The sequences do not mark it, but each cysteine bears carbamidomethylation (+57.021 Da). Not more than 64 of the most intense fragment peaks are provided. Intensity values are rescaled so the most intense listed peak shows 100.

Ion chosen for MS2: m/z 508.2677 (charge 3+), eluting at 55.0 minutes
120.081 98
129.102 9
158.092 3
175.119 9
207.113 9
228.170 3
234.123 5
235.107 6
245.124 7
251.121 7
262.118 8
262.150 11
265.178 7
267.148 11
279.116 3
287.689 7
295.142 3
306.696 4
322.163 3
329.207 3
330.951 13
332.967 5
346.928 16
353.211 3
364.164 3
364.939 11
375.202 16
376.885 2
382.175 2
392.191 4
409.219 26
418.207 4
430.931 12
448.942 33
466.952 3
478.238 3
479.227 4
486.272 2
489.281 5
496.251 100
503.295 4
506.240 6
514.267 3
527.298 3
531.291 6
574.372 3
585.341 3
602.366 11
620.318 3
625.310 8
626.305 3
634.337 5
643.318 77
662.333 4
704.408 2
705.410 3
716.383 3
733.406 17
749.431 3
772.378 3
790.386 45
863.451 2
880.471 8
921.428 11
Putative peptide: VKNFLMFFSFSR [very high, 98%]
Elemental formula: C74H107N17O16S
Monoisotopic mass: 1521.7802 Da
Mass error: +0.7 ppm
Share of listed intensity explained: 77%
Backbone bonds with an ion: 9 of 11
Ions assigned: 120.081 (Imm-F); 158.092 (y(1)-NH3); 175.119 (y(1)); 207.113 (int. FS-CO); 228.170 (b(2)); 234.123 (int. NF-CO); 235.107 (int. FS); 245.124 (y(2)-NH3); 251.121 (int. MF-CO); 262.118 (int. NF); 262.150 (y(2)); 267.148 (int. FF-CO); 279.116 (int. MF); 295.142 (int. FF); 322.163 (y(5)(2+)); 364.164 (int. FFS-H2O); 375.202 (int. NFL); 382.175 (int. FFS); 392.191 (y(3)-NH3); 409.219 (y(3)); 478.238 (y(4)-H2O); 479.227 (y(4)-NH3); 489.281 (b(4)); 496.251 (y(4)); 503.295 (int. KNFL); 506.240 (int. NFLM); 574.372 (a(5)); 585.341 (b(5)-NH3); 602.366 (b(5)); 625.310 (y(5)-H2O); 643.318 (y(5)); 705.410 (a(6)); 716.383 (b(6)-NH3); 733.406 (b(6)); 772.378 (y(6)-H2O); 790.386 (y(6)); 863.451 (b(7)-NH3); 880.471 (b(7)); 921.428 (y(7))

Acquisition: This one is from Homo sapiens. The proteins had been digested by trypsin. Fragmentation = HCD.